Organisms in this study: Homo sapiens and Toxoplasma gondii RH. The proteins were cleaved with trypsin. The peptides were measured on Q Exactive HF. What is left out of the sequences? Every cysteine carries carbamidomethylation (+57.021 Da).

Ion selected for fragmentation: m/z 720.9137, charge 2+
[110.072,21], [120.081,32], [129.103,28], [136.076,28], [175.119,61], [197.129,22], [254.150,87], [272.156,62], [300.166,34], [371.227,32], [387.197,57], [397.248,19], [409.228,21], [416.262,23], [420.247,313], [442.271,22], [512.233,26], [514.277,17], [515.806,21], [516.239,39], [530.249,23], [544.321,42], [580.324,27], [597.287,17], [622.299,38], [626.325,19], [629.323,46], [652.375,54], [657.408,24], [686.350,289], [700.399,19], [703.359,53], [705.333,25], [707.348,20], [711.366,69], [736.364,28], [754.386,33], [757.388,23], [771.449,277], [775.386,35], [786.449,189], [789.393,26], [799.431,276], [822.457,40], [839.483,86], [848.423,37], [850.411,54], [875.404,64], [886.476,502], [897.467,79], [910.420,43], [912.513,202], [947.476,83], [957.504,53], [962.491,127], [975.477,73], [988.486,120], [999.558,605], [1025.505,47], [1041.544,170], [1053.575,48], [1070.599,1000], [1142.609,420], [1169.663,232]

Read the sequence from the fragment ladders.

Precursor m/z 720.9137, charge 2+, neutral mass 1439.813 Da.

Reading the y ions from the C-terminus, with water plus a proton (19.018) as the start:
y1 175.119: +156.101 = R
y3 416.262: +241.143 = a gap that fits L/I + Q (order open)
y4 544.321: +128.059 = Q
y5 657.408: +113.087 = L/I
y6 771.449: +114.041 = N
y7 886.476: +115.027 = D
y8 999.558: +113.082 = L/I
y9 1070.599: +71.041 = A
y10 1169.663: +99.064 = V
The last y ion falls 271.16 short of MH+, which corresponds to an unresolved gap

b ions read from the N-terminal end; the starting point is a proton (1.007):
b(n) 371.227: +370.220 = an unresolved gap
b(n) 442.271: +71.044 = A

Sequence with mass gaps: [gap 271.16]VALDNLQ[gap 241.143]R. L = Leu or Ile.

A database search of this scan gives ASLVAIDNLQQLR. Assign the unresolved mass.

271.16 Da is ASL, whose residues add up to 271.153.
241.143 Da is QL, whose residues add up to 241.143.
Peptide mass: 1439.810 Da (calculated).

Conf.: high
Fragment annotation:
1070.599: y9
999.558: y8
886.476: y7
771.449: y6
1169.663: y10
254.150: b3-H2O
175.119: y1
652.375: b7-H2O
1053.575: y9-NH3
544.321: y4
371.227: b4
657.408: y5
416.262: y3
442.271: b5
Likely also present: EAVTEILGIEPDR/2 at m/z 721.38, with y3 387.197, y4 516.239, b5 530.249, y5 629.323, y6 686.350, y7 799.431, y8 912.513, y10 1142.609